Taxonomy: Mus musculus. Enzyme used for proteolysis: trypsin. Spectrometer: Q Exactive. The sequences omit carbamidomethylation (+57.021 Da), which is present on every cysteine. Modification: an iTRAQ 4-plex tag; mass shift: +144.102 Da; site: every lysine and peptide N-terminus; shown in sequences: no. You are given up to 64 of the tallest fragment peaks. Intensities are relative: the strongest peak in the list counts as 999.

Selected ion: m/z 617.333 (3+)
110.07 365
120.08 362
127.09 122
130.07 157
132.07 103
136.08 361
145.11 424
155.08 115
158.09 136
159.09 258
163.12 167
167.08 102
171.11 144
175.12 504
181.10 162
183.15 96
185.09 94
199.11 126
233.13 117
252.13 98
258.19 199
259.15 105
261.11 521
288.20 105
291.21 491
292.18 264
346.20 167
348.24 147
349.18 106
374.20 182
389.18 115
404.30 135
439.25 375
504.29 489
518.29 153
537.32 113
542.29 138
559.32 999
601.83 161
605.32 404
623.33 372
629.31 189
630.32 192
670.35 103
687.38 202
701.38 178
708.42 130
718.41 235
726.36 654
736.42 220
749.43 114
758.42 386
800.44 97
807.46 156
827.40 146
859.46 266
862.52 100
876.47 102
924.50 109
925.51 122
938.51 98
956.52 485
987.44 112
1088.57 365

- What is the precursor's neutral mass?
  1848.977 Da, which is the difference m/z − 1.00728 multiplied by 3.

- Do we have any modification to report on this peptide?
  No, nothing to report.

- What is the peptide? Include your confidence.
  FFPSLASPTAQPLSSR, 99%

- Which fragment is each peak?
  immonium F = 120.08; cleaved tag = 145.11; y1-NH3 = 158.09; PS-H2O internal = 167.08; PT-CO internal = 171.11; y1 = 175.12; PT-H2O internal = 181.10; PS internal = 185.09; PT internal = 199.11; b1 = 292.18; y3 = 349.18; b2 = 439.25; b3-H2O = 518.29; y5-NH3 = 542.29; y5 = 559.32; b4-H2O = 605.32; b4 = 623.33; y6-NH3 = 670.35; y6 = 687.38; a5 = 708.42; b5-H2O = 718.41; b5 = 736.42; y7 = 758.42; b6 = 807.46; y8 = 859.46; b7-H2O = 876.47; y9-H2O = 938.51; y9 = 956.52